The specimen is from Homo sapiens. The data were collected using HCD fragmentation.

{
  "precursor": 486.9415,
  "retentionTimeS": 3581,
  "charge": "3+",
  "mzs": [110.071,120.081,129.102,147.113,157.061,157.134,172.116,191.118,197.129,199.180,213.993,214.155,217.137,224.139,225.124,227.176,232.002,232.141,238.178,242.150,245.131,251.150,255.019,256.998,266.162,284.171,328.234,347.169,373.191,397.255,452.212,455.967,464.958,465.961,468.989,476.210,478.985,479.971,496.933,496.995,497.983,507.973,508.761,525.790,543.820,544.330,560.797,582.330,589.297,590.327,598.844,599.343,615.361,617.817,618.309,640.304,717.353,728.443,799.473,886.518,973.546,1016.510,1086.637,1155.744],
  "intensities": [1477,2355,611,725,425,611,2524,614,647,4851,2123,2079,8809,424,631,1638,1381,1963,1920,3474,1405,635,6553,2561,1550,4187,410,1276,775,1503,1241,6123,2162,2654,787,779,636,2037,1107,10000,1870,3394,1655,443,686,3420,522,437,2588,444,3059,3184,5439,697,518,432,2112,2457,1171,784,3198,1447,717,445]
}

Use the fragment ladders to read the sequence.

Precursor m/z 486.9415 at 3+ works out to 1457.803 Da neutral mass.

Take water plus a proton (19.018) as the start and read the y series from the C-terminus:
y1 147.113: +128.095 = K
y2 284.171: +137.058 = H
y3 397.255: +113.084 = L/I
y4 544.330: +147.075 = F
y5 615.361: +71.031 = A
y6 728.443: +113.082 = L/I
y7 799.473: +71.030 = A
y8 886.518: +87.045 = S
y9 973.546: +87.028 = S
y10 1086.637: +113.091 = L/I
Remainder from the last y ion to MH+: 372.17 = perhaps W + W

From a start of one proton (1.007), the b ions read from the N-terminal end:
b2 245.131: +244.124 = perhaps F + P, or L/I + M (order unknown)
b3 373.191: +128.060 = Q

What the steps support is <244.124>QLSSALAFLHK; they leave the rest open. Any L could be I.

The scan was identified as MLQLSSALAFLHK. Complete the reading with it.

Gap 244.124 -> ML (244.125)
Calculated mass 1457.806 Da; observed 1457.803 Da.

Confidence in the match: 0.99
Matched peaks:
147.11: y1
284.17: y2
397.26: y3
544.33: y4
615.36: y5
728.44: y6
799.47: y7
886.52: y8
973.55: y9
1086.64: y10
543.82: y10^2
245.13: b2
373.19: b3
129.10: y1-18
266.16: y2-18
598.84: y11-18^2
599.34: y11-17^2
217.14: a2
110.07: Imm-H
120.08: Imm-F